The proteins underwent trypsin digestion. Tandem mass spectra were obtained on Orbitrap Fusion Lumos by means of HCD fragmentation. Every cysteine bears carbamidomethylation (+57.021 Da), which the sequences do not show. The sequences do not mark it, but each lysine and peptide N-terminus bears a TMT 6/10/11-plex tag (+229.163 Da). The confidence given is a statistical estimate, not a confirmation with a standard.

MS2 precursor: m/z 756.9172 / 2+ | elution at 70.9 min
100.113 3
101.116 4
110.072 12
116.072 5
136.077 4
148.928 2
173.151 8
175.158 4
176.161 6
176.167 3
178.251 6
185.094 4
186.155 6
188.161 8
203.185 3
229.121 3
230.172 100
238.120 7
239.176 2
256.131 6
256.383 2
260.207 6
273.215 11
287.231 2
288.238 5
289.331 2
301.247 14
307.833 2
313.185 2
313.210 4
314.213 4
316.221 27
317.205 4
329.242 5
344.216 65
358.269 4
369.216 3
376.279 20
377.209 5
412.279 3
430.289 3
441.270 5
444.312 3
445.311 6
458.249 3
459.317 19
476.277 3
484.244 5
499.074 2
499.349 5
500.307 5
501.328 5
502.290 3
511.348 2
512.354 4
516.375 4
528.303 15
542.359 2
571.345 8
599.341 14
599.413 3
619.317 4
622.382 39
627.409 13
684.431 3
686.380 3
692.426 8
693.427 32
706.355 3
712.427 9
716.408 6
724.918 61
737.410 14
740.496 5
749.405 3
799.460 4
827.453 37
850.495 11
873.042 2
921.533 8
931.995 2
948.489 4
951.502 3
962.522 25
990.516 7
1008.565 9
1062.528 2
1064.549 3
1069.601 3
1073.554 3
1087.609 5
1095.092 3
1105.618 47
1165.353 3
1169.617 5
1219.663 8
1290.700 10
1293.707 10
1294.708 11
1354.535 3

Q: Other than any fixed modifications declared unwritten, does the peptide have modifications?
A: Yes. Present: oxidation on M8.

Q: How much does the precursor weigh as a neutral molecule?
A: Result 1511.820 Da; calc: (m/z − 1.00728) × 2.

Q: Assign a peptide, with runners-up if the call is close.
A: NPSALDYM[+15.9949]K [99%]

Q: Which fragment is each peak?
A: 230.172 [cleaved tag]; 344.216 [b1]; 724.918 [precursor-CH4SO++]; 1105.618 [y8-CH4SO]; 622.382 [y3-CH4SO]; 827.453 [b6]; 316.221 [a1]; 962.522 [a7]; 376.279 [y1]; 459.317 [y2-CH4SO]; 528.303 [b3]; 599.341 [b4]; 737.410 [y4-CH4SO]; 850.495 [y5-CH4SO]; 712.427 [b5]; 1008.565 [y7-CH4SO]; 571.345 [a4]; 921.533 [y6-CH4SO]; 238.120 [int(PSA-H2O)]; 990.516 [b7]; 256.131 [int(PSA)]; 441.270 [b2]; 484.244 [int(PSALD)]; 1169.617 [y8]; 500.307 [a3]; 799.460 [a6]; 136.077 [immonium Y]; 358.269 [y1-H2O]; 1073.554 [b8-CH4SO]; 686.380 [y3]; 369.216 [int(PSAL)]; 684.431 [a5]

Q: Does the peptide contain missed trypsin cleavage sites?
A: No, none.

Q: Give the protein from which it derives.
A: CRISPR-associated exonuclease Cas4 (Dhaf_2187, B8FSL0), residues 205 to 213.

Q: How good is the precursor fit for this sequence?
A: The error is +9.2 ppm, given a calculated m/z of 756.9103.

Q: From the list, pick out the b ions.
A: b1, b2, b3, b4, b5, b6 and b7.